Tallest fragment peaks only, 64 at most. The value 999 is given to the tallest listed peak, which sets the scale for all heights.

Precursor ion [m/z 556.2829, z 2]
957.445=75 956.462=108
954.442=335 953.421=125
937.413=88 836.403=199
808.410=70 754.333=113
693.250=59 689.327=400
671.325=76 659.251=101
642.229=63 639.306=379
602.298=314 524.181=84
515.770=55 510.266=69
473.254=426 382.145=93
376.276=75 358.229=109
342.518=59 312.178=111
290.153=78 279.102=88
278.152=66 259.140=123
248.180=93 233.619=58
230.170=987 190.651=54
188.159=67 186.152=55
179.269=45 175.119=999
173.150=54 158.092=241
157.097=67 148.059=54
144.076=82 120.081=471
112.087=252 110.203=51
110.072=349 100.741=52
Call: [TMT6plex]-QDESFTR
Chance of being right: 99%
Modifications: a TMT 6/10/11-plex tag on the N-terminus
Calculated mass: 1110.5508 Da
Backbone bonds with an ion: 6 of 6
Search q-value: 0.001
Protein: Prohibitin-2 (PHB2, Q99623)
Residues: 283-289
Precursor neutral mass: 1110.551 Da
Specificity: one end was not made by the enzyme
Residues the ladder does not order: none
Fragment ions: Imm-R-NH3 at 112.087 | Imm-F at 120.081 | y1-NH3+ at 158.092 | y1+ at 175.119 | cleaved tag at 230.170 | y2-NH3+ at 259.140 | b1+ at 358.229 | b2+ at 473.254 | y4+ at 510.266 | b3+ at 602.298 | y5+ at 639.306 | b4-H2O+ at 671.325 | b4+ at 689.327 | y6+ at 754.333 | b5+ at 836.403

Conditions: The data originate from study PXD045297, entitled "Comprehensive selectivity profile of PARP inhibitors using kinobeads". The analysed material came from Homo sapiens. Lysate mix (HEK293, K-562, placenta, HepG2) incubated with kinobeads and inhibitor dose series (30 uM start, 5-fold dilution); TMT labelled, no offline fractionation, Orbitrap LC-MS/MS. Recorded for this sample: material: lysate mix of HEK293, K-562, HepG2 cells and placenta; method: kinobeads pull-down, TMT labelled. Peptides were produced with trypsin as the protease.